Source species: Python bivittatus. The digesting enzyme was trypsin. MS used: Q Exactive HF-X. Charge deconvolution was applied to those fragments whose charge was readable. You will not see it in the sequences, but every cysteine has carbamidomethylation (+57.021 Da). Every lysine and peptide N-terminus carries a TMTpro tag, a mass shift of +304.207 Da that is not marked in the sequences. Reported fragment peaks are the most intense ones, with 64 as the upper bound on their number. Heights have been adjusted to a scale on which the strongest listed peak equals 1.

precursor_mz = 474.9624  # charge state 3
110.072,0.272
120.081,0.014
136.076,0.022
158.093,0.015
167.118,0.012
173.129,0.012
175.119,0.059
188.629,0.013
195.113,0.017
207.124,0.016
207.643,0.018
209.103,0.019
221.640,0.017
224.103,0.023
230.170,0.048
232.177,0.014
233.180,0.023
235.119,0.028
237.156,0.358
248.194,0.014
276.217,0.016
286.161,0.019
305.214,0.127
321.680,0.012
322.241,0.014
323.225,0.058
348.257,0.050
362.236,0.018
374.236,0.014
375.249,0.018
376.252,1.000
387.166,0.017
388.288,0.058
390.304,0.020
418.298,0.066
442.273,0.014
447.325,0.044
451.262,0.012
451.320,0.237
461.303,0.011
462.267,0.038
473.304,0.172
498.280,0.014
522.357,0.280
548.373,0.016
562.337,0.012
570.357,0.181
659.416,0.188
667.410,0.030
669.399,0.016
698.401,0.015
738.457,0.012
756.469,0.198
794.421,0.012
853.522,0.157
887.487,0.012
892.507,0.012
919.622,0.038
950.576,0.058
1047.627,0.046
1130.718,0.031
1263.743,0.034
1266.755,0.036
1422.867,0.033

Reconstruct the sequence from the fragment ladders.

The neutral mass calculated from the precursor m/z 474.9624 and charge 3+ is 1421.865 Da.

In the y series, reading runs from the C-terminus and begins at water plus a proton (19.018):
y1 451.320: +432.302 = K(+304.21)
y2 522.357: +71.037 = A
y3 659.416: +137.059 = H
y4 756.469: +97.053 = P
y5 853.522: +97.053 = P
y6 950.576: +97.054 = P
y7 1047.627: +97.051 = P
Last y ion to MH+: 375.25 = A with the terminal +304.21

Stepping through the b ions from the N-terminus, beginning from a proton (1.007):
b1 376.252: +375.245 = A with the terminal +304.21
b2 473.304: +97.052 = P
b3 570.357: +97.053 = P
b4 667.410: +97.053 = P

Calculated mass 1421.864 Da; matched peptide APPPPHAK.

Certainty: very high, 99%
Peak labels: immonium H (110.07), internal-PP-CO (167.12), internal-PP (195.11), internal-PH-CO (207.12), internal-HA (209.10), internal-PH (235.12), tag ion (305.21), a1 (348.26), b1 (376.25), b6^2 (451.26), y1 (451.32), b2 (473.30), y2 (522.36), b3 (570.36), y3 (659.42), b4 (667.41), y4-H2O (738.46), y4 (756.47), y5 (853.52), y6 (950.58), y7 (1047.63), prec (1422.87)